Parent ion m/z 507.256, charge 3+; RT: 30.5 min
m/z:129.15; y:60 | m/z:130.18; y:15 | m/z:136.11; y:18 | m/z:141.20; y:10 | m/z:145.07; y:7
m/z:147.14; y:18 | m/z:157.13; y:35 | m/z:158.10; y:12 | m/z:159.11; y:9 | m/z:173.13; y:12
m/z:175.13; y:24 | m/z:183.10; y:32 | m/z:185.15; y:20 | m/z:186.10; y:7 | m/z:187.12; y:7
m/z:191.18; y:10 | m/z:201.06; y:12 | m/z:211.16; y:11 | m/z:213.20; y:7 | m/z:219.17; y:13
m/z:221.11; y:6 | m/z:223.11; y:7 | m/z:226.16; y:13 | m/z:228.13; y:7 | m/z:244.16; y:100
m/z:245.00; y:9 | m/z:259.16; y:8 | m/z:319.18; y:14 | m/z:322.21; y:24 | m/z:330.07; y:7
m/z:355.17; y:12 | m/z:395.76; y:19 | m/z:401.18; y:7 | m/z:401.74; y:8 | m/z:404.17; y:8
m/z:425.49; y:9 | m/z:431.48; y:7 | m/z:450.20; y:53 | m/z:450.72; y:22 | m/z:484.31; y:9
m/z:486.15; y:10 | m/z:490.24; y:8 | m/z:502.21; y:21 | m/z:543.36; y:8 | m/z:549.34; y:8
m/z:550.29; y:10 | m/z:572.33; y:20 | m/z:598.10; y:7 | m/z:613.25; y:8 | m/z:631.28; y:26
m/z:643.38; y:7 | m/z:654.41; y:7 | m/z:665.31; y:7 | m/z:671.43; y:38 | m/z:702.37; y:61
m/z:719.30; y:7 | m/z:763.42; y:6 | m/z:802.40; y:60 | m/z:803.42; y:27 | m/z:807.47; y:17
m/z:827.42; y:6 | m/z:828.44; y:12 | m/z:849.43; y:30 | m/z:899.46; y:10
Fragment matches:
147.14  y_1
244.16  y_2
187.12  y_3++
502.21  y_4
631.28  y_5
702.37  y_6
849.43  y_7
425.49  y_7++
572.33  b_5
671.43  b_6
226.16  y_2-H2O
484.31  y_4-H2O
654.41  b_6-NH3
129.15  y_1-H2O or b_2++
Candidate: KKGEEVFAEEEPK, high
Formula: C67H106N16O24; Monoisotopic mass: 1518.7566 Da; Bond coverage: 8 of 12; From protein: 60S ribosomal protein L6 (AB1Y20_004774, A0AB34IYI1); Taxon: Prymnesium parvum

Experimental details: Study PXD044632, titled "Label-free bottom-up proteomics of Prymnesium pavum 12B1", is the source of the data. The biological source of the sample is Prymnesium parvum. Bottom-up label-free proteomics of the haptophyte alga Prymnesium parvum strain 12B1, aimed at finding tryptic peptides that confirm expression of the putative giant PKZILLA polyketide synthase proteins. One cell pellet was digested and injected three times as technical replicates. Sample conditions: strain: 12B1; material: lyophilized cell pellet; extract: tryptic peptides (urea/SDS lysate). The peptides come from proteins digested with trypsin. The instrument was Orbitrap Fusion, and the fragmentation method was HCD. Fragments were measured at unit resolution, so match them within 0.5 m/z.